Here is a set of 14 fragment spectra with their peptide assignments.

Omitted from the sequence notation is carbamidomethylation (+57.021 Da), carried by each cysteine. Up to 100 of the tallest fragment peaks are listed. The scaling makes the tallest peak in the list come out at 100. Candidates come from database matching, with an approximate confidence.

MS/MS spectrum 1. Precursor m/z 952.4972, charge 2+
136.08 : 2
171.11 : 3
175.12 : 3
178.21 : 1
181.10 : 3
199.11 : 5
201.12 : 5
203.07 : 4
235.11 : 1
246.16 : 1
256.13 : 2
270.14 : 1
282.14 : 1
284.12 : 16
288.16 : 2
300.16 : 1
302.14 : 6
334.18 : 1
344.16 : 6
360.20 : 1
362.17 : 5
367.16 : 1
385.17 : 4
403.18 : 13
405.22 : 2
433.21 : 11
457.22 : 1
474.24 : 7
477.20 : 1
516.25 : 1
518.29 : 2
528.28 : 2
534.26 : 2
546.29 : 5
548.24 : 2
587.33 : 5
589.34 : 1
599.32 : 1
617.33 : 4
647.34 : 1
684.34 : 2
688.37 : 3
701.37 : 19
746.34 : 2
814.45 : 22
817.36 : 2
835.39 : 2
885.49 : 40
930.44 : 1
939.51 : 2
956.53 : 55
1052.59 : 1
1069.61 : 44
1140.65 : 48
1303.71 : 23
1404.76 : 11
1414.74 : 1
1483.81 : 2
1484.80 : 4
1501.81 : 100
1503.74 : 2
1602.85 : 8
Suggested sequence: DSVTPTYALAALNINNAR [99%]
Matched peaks:
y1+ +R: 175.12
y2+ +A: 246.16
y3+ +N: 360.20
y4+ +N: 474.24
y5+ +I: 587.33
y6+ +N: 701.37
y7+ +L: 814.45
y8+ +A: 885.49
y9+ +A: 956.53
y10+ +L: 1069.61
y11+ +A: 1140.65
y12+ +Y: 1303.71
y13+ +T: 1404.76
y14+ +P: 1501.81
y15+ +T: 1602.85
b2+ +DS: 203.07
b3+ +V: 302.14
b4+ +T: 403.18
b8+: 835.39
y4-NH3+: 457.22
y6-NH3+: 684.34
y9-NH3+: 939.51
y10-NH3+: 1052.59
y14-H2O+: 1483.81
y14-NH3+: 1484.80
b3-H2O+: 284.12
b4-H2O+: 385.17
b7-H2O+: 746.34
internal-TP-CO: 171.11
internal-TP-H2O: 181.10
internal-TP: 199.11
internal-VT: 201.12
internal-YA: 235.11
internal-SVT-H2O: 270.14
internal-TPT-H2O: 282.14
internal-SVT: 288.16
internal-TPT: 300.16
internal-PTY-H2O: 344.16
internal-PTY: 362.17
internal-PTYA: 433.21
internal-PTYAL: 546.29
internal-PTYALA: 617.33
immonium Y: 136.08

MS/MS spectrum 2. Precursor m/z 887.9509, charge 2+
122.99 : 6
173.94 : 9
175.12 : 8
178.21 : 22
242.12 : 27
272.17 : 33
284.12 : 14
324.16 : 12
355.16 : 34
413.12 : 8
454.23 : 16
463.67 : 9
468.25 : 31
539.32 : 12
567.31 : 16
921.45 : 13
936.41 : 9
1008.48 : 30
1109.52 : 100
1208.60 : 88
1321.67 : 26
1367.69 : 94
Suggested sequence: VPADAIVTSSAVTMEQR [90%]
Matched peaks:
y1+ +R: 175.12
y8+: 921.45
y9+ +S: 1008.48
y10+ +T: 1109.52
y11+ +V: 1208.60
y12+ +I: 1321.67
b5+: 454.23
b6+ +I: 567.31
a6+: 539.32
internal-PAD: 284.12
internal-PADA: 355.16
internal-PADAI: 468.25

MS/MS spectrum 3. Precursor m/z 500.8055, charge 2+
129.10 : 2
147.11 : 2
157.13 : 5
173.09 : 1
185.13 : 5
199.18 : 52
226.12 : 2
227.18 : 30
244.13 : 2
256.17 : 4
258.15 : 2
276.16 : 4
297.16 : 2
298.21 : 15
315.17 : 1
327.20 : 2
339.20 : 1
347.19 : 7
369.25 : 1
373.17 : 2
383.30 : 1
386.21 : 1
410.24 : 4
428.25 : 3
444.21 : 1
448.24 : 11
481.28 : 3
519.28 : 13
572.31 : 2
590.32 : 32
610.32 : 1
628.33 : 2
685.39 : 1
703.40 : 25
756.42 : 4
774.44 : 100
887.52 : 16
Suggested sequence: LLALAATAEK [99%]
Matched peaks:
y1+ +K: 147.11
y2+ +E: 276.16
y3+ +A: 347.19
y4+ +T: 448.24
y5+ +A: 519.28
y6+ +A: 590.32
y7+ +L: 703.40
y8+ +A: 774.44
y9+ +L: 887.52
b2+ +LL: 227.18
b3+ +A: 298.21
y1-H2O+: 129.10
y2-H2O+: 258.15
y6-H2O+: 572.31
y7-H2O+: 685.39
y8-H2O+: 756.42
a2+: 199.18
internal-LA-CO: 157.13
internal-AT: 173.09
internal-LA: 185.13
internal-AAT-H2O: 226.12
internal-AAT: 244.13
internal-ALA: 256.17
internal-AATA: 315.17
internal-ALAA: 327.20
internal-LALA: 369.25
internal-ATAE: 373.17

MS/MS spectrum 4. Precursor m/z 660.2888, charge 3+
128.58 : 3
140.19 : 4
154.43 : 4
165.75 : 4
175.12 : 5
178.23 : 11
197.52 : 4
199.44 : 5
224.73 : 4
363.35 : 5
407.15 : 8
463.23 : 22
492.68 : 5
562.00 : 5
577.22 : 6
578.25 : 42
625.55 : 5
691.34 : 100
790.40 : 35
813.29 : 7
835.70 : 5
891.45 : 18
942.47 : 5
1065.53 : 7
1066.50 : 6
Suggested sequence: AM[+15.9949]HGGGGNDTSSTVIDNSSR [90%]
Matched peaks:
y1+ +R: 175.12
y4+ +NSS: 463.23
y5+ +D: 578.25
y6+ +I: 691.34
y7+ +V: 790.40
y8+ +T: 891.45
y10+ +SS: 1065.53
b9+: 813.29
b9++: 407.15
b11-NH3++: 492.68

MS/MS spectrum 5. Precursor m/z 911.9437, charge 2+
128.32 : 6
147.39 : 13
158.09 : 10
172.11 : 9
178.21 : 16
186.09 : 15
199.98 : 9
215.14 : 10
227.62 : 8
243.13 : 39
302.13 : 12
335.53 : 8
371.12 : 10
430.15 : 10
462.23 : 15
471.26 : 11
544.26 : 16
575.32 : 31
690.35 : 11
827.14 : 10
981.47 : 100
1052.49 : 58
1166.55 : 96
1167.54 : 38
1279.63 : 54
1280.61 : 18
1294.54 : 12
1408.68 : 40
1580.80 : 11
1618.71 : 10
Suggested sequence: IETAEINAAGYDISEAR [99%]
Matched peaks:
y4+: 462.23
y5+ +I: 575.32
y6+ +D: 690.35
y9+ +AGY: 981.47
y10+ +A: 1052.49
y11+ +N: 1166.55
y12+ +I: 1279.63
y13+ +E: 1408.68
b2+ +IE: 243.13
b5+ +TAE: 544.26
y1-NH3+: 158.09
a2+: 215.14
internal-NA: 186.09
internal-ETA: 302.13

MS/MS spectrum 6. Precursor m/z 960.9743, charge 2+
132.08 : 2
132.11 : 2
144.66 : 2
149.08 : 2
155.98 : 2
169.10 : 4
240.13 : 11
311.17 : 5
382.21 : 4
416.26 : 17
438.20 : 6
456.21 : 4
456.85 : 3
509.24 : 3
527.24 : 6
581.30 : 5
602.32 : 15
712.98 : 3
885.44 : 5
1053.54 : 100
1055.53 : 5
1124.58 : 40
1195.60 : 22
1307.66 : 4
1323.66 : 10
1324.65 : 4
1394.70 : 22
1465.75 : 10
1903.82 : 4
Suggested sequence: ESPAAAAQAAPAPADADGALR [90%]
Matched peaks:
y4+: 416.26
y6+ +AD: 602.32
y9+ +PAD: 885.44
y11+ +PA: 1053.54
y12+ +A: 1124.58
y13+ +A: 1195.60
y14+ +Q: 1323.66
y15+ +A: 1394.70
y16+ +A: 1465.75
b5+: 456.21
b6+ +A: 527.24
b5-H2O+: 438.20
b6-H2O+: 509.24
internal-PA: 169.10
internal-PAA: 240.13
internal-PAAA: 311.17
internal-PAAAA: 382.21

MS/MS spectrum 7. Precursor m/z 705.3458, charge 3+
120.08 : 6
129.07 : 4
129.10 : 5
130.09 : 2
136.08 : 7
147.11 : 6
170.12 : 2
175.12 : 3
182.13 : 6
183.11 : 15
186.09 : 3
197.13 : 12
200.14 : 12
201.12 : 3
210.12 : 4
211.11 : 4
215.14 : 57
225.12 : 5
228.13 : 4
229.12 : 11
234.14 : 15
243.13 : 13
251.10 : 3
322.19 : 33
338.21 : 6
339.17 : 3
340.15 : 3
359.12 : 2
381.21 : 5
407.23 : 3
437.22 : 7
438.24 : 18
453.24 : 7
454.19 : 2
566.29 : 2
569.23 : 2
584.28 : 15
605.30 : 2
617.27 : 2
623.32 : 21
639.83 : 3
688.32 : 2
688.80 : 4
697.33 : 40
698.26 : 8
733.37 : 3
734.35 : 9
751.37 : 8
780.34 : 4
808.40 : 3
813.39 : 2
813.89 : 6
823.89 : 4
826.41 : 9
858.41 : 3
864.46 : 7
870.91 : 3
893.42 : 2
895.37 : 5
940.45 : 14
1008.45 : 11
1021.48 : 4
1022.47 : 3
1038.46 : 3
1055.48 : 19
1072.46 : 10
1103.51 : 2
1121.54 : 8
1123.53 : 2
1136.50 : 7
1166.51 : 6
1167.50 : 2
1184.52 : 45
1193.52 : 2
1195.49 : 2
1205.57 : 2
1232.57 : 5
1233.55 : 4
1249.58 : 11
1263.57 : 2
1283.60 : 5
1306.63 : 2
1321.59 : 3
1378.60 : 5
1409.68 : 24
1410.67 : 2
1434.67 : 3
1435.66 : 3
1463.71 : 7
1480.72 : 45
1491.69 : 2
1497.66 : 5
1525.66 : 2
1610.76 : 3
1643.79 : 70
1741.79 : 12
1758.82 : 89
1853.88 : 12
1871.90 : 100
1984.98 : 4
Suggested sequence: EILDYAMREELQGQGFSK [99%]
Matched peaks:
y1+ +K: 147.11
y2+ +S: 234.14
y3+ +F: 381.21
y4+ +G: 438.24
y5+ +Q: 566.29
y6+ +G: 623.32
y7+ +Q: 751.37
y8+ +L: 864.46
y11++ +REE: 639.83
y12+ +M: 1409.68
y13+ +A: 1480.72
y14+ +Y: 1643.79
y15+ +D: 1758.82
y16+ +L: 1871.90
y17+ +I: 1984.98
b2+ +EI: 243.13
b9+: 1121.54
y1-H2O+: 129.10
y1-NH3+: 130.09
y4-NH3++: 211.11
y6-H2O+: 605.30
y7-H2O+: 733.37
y7-NH3+: 734.35
y14-H2O++: 813.39
y14-NH3++: 813.89
y15-NH3+: 1741.79
y15-H2O++: 870.91
y16-H2O+: 1853.88
b2-H2O+: 225.12
b3-H2O+: 338.21
b4-H2O+: 453.24
b9-H2O+: 1103.51
b10-H2O+: 1232.57
b10-NH3+: 1233.55
b10-NH3++: 617.27
b15-H2O++: 858.41
a2+: 215.14
internal-QG: 186.09
internal-LD-CO: 201.12
internal-LD: 229.12
immonium F: 120.08
immonium Y: 136.08

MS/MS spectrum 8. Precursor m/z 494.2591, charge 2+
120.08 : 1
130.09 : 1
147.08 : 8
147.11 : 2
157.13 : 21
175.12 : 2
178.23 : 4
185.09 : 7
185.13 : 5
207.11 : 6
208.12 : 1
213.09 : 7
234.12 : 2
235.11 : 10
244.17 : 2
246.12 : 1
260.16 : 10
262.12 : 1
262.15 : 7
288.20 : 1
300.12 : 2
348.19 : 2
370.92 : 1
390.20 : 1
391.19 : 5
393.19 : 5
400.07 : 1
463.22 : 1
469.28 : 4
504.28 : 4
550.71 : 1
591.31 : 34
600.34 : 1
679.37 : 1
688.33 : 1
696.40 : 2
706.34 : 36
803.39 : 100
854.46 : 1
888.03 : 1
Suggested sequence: ALPDSLESR [99%]
Matched peaks:
y1+ +R: 175.12
y2+ +S: 262.15
y3+ +E: 391.19
y4+ +L: 504.28
y5+ +S: 591.31
y6+ +D: 706.34
y7+ +P: 803.39
b2+ +AL: 185.13
y6-H2O+: 688.33
y7-H2O++: 393.19
a2+: 157.13
internal-PD-CO: 185.09
internal-PD: 213.09
internal-PDS: 300.12

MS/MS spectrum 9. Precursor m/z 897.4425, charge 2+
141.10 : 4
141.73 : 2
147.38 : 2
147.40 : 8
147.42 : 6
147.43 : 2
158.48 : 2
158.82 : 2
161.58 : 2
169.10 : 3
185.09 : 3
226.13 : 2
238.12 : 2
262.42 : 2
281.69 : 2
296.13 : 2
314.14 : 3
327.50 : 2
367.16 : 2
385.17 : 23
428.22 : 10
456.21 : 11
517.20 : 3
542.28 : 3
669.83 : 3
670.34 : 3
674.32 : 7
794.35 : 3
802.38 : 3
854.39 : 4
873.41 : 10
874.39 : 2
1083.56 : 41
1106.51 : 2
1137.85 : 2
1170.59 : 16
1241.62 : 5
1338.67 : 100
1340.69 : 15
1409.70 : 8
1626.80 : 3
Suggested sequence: APSEAPASPLAQGGGGEAAR [90%]
Matched peaks:
y8+: 674.32
y9+ +Q: 802.38
y10+ +A: 873.41
y12+ +PL: 1083.56
y12++: 542.28
y13+ +S: 1170.59
y14+ +A: 1241.62
y15+ +P: 1338.67
y15++: 669.83
y16+ +A: 1409.70
b2+ +AP: 169.10
b4+ +SE: 385.17
b5+ +A: 456.21
y4-H2O+: 428.22
b3-H2O+: 238.12
b4-H2O+: 367.16
a2+: 141.10
internal-PS: 185.09
internal-PSE-H2O: 296.13
internal-PSE: 314.14
y15++ 13C: 670.34

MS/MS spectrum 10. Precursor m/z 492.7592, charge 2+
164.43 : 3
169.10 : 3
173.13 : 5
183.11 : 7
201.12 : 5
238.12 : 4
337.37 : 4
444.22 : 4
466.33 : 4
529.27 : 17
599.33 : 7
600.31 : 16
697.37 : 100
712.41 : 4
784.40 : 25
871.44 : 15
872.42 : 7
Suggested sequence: LSSPAEQPR [99%]
Matched peaks:
y4+: 529.27
y5+ +A: 600.31
y6+ +P: 697.37
y7+ +S: 784.40
y8+ +S: 871.44
b2+ +LS: 201.12
b2-H2O+: 183.11
a2+: 173.13
internal-PA: 169.10

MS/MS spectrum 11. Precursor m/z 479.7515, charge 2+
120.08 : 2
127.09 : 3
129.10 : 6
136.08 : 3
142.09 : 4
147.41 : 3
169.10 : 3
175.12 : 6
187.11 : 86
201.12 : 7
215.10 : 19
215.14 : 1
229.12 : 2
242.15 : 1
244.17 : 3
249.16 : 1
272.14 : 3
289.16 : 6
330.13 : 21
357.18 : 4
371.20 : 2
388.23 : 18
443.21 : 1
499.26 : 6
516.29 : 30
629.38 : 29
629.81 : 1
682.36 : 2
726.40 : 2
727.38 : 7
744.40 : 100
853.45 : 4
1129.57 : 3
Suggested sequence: DVDLQVNR [99%]
Matched peaks:
y1+ +R: 175.12
y2+ +N: 289.16
y3+ +V: 388.23
y4+ +Q: 516.29
y5+ +L: 629.38
y6+ +D: 744.40
b2+ +DV: 215.10
b3+ +D: 330.13
b4+ +L: 443.21
y2-NH3+: 272.14
y3-NH3+: 371.20
y4-NH3+: 499.26
y6-NH3+: 727.38
a2+: 187.11
internal-DL-CO: 201.12
internal-DL: 229.12
internal-LQ: 242.15
internal-DLQ: 357.18

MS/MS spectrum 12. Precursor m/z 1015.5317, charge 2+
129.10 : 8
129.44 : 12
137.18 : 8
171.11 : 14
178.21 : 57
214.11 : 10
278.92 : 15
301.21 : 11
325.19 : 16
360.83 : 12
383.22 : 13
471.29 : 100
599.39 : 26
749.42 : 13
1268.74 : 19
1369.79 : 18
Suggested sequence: VATDNCTLSDLQLKPNLK [90%]
Matched peaks:
y4+: 471.29
y5+ +K: 599.39
b2+ +VA: 171.11
y1-H2O+: 129.10
internal-PNL: 325.19

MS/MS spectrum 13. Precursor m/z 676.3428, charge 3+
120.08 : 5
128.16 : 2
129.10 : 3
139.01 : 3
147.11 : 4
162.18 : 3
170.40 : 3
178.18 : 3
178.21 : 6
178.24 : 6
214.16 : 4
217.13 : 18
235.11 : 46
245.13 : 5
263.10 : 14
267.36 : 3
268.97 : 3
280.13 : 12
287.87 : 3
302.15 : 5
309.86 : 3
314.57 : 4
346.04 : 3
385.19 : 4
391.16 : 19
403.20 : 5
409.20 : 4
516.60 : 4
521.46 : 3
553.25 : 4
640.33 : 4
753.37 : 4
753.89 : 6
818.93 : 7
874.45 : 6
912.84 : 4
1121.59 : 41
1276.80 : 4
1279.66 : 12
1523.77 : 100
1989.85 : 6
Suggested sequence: DFQLPFGTPTKLEYNEK [90%]
Matched peaks:
y1+ +K: 147.11
y4+ +YNE: 553.25
y9+: 1121.59
y11+ +GT: 1279.66
y11++: 640.33
y13+ +PF: 1523.77
y14++ +L: 818.93
b2+ +DF: 263.10
b3+ +Q: 391.16
y1-H2O+: 129.10
y13-H2O++: 753.37
y13-NH3++: 753.89
y15-NH3++: 874.45
a2+: 235.11
internal-PF-CO: 217.13
internal-PF: 245.13
internal-PFG: 302.15
internal-PFGT: 403.20
immonium F: 120.08

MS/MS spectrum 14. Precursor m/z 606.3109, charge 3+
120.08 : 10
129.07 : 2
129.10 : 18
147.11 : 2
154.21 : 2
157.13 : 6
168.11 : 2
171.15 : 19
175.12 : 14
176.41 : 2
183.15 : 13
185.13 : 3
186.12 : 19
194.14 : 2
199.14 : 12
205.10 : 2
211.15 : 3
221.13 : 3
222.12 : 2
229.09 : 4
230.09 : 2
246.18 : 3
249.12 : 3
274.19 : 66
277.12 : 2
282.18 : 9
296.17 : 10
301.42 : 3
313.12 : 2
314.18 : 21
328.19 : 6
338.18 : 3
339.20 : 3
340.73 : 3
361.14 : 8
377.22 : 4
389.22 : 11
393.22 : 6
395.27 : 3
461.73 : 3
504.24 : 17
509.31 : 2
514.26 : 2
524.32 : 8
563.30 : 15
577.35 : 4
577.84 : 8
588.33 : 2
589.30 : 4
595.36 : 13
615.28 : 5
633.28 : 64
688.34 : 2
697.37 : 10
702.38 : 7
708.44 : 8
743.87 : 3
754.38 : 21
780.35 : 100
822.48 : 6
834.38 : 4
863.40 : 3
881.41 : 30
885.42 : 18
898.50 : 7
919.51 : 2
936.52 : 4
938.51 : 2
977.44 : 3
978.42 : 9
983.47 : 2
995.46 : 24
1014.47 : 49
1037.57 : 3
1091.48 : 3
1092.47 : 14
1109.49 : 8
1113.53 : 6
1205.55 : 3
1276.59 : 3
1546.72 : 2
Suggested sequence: GKQPIALNNTFEDDVR [99%]
Matched peaks:
y1+ +R: 175.12
y2+ +V: 274.19
y3+ +D: 389.22
y4+ +D: 504.24
y5+ +E: 633.28
y6+ +F: 780.35
y7+ +T: 881.41
y8+ +N: 995.46
y9+ +N: 1109.49
b2+ +GK: 186.12
b3+ +Q: 314.18
b5+ +PI: 524.32
b6+ +A: 595.36
b7+ +L: 708.44
b8+ +N: 822.48
b9+ +N: 936.52
b10+ +T: 1037.57
y5-H2O+: 615.28
y7-H2O+: 863.40
y8-H2O+: 977.44
y8-NH3+: 978.42
y9-H2O+: 1091.48
y9-NH3+: 1092.47
y10-NH3+: 1205.55
y11-NH3+: 1276.59
y13-NH3++: 743.87
b2-H2O+: 168.11
b3-H2O+: 296.17
b4-H2O+: 393.22
b6-H2O+: 577.35
b9-NH3+: 919.51
internal-IA-CO: 157.13
internal-PI-CO: 183.15
internal-IA: 185.13
internal-PI: 211.15
internal-TF-CO: 221.13
internal-NN: 229.09
internal-TF: 249.12
internal-FE: 277.12
internal-PIA: 282.18
internal-QPI: 339.20
internal-PIAL: 395.27
internal-PIALN: 509.31
immonium F: 120.08

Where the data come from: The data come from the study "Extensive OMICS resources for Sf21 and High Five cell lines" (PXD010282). Species in the dataset: Spodoptera frugiperda and Trichoplusia ni. The proteins underwent trypsin digestion. Multiply charged fragments may be listed at their singly charged m/z, since the data were charge-deconvoluted.